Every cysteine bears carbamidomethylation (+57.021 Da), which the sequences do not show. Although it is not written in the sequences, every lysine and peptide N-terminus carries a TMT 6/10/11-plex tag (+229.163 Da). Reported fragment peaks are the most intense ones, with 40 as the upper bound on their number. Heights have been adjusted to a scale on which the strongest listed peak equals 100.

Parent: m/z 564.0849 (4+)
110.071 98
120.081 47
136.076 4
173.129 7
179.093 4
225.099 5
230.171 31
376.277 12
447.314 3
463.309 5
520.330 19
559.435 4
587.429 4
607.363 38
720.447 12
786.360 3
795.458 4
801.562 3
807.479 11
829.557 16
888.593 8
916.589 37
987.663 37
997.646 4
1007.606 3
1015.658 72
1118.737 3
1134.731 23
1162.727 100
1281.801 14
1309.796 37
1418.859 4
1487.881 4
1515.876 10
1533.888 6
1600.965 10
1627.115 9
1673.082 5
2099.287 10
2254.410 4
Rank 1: KLESVFFHSLSGSK
Estimated confidence: 99%
Lower-ranked matches: n/a
PTMs: only the fixed ones; Calculated monoisotopic mass: 2252.3137 Da; Precursor mass error: -1.4 ppm; Intensity explained: 90%; Bonds covered: 12 of 13; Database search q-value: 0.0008; Protein: Serum response factor-binding protein 1 (SRFBP1, Q8NEF9); Position in protein: 339-352; Taxon: Homo sapiens; Observed mass: 2252.310 Da; Order taken from the database: L2-E3
Peaks accounted for: 376.28 (y1), 463.31 (y2), 520.33 (y3), 607.36 (y4), 720.45 (y5), 807.48 (y6), 587.43 (b1), 829.56 (b3), 916.59 (b4), 1015.66 (b5), 1162.73 (b6), 1309.80 (b7), 1533.89 (b9), 997.65 (b5-H2O), 1515.88 (b9-H2O), 559.44 (a1), 801.56 (a3), 888.59 (a4), 987.66 (a5), 1134.73 (a6), 1281.80 (a7), 225.10 (internal-HS), 110.07 (immonium H), 120.08 (immonium F), 230.17 (intact tag)

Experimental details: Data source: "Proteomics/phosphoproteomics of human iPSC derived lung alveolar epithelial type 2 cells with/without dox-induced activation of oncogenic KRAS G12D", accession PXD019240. The sample is from Homo sapiens. The digesting enzyme was trypsin. Recorded on Q Exactive HF-X. The software merged each recognised isotope cluster into one peak at charge 1.